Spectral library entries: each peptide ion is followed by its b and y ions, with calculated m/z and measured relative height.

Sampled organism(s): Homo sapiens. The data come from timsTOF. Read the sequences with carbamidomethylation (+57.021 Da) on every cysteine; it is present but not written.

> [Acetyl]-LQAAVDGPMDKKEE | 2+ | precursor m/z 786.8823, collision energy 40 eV
284.160 66 b2
355.198 49 b3
405.198 39 y3
426.235 100 b4
525.303 34 b5
533.293 43 y4
640.330 49 b6
648.320 52 y5
876.413 23 y7
933.435 33 y8
1048.462 18 y9
1147.530 27 y10
1218.567 30 y11
1289.604 80 y12
1296.662 27 b12

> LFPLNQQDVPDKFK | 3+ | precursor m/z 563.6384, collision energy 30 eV
294.181 45 y2
367.216 55 y6++
422.276 26 y3
537.303 51 y4
609.809 52 y10++
634.356 38 y5
666.351 57 y11++
714.878 100 y12++
733.424 14 y6
841.457 31 b7
848.451 40 y7
976.510 27 y8
1218.611 26 y10

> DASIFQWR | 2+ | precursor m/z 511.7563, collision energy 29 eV
274.103 34 b3
361.198 39 y2
489.257 12 y3
636.325 100 y4
662.314 17 b6
749.409 24 y5
836.441 65 y6
907.478 15 y7

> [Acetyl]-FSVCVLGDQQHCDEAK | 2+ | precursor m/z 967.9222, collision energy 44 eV
218.150 100 y2
376.187 39 b3
462.219 61 y4
536.217 43 b4
622.250 61 y5
635.286 70 b5
748.370 27 b6
759.309 33 y6
887.368 37 y7
920.418 49 b8
1015.426 64 y8
1130.453 55 y9
1187.475 30 y10
1300.559 23 y11
1473.625 37 b12
1559.658 46 y13

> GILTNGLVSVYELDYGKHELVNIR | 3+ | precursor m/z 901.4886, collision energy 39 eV
284.197 62 b3
385.245 57 b4
402.246 19 y3
499.287 46 b5
556.309 38 b6
614.844 60 y10++
669.393 27 b7
672.357 60 y11++
743.441 33 y6
768.461 66 b8
855.493 35 b9
874.952 48 y14++
880.500 23 y7
924.486 65 y15++
968.002 71 y16++
1017.536 64 y17++
1065.616 34 y9
1074.078 100 y18++
1102.589 68 y19++
1151.110 38 b21++
1159.611 29 y20++
1210.134 60 y21++
1246.668 36 b12
1266.677 66 y22++
1359.752 25 b13

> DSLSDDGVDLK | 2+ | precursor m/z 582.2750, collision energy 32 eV
260.197 24 y2
316.150 16 b3
375.224 27 y3
403.182 19 b4
531.314 21 y5
646.341 22 y6
761.368 24 y7
789.326 14 b8
848.400 100 y8
961.484 22 y9
1048.516 19 y10

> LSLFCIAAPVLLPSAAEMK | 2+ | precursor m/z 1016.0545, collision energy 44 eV
314.207 64 b3
407.196 57 y3
461.276 69 b4
549.270 64 y5
621.307 97 b5
636.302 83 y6
733.355 100 y7
734.391 86 b6
805.428 42 b7
876.465 61 b8
959.523 52 y9
973.518 37 b9
1155.644 47 y11
1226.681 40 y12
1297.718 52 y13
1298.754 67 b12
1410.802 29 y14

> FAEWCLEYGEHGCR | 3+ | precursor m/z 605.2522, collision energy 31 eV
219.113 13 b2
265.119 19 y4++
329.640 36 y5++
348.155 24 b3
392.171 41 y3
439.682 38 y7++
504.204 25 y8++
529.230 26 y4
534.235 20 b4
560.746 64 y9++
640.761 100 y10++
658.273 34 y5
694.265 30 b5
715.294 76 y6
733.801 26 y11++
798.322 36 y12++
807.349 19 b6
820.319 19 b13++
833.840 35 y13++
878.357 23 y7
936.392 22 b7
1007.400 51 y8
1120.484 18 y9
1280.515 13 y10

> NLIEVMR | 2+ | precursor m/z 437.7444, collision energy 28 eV
306.159 19 y2
341.218 22 b3
405.228 58 y3
534.270 71 y4
647.354 100 y5
760.439 36 y6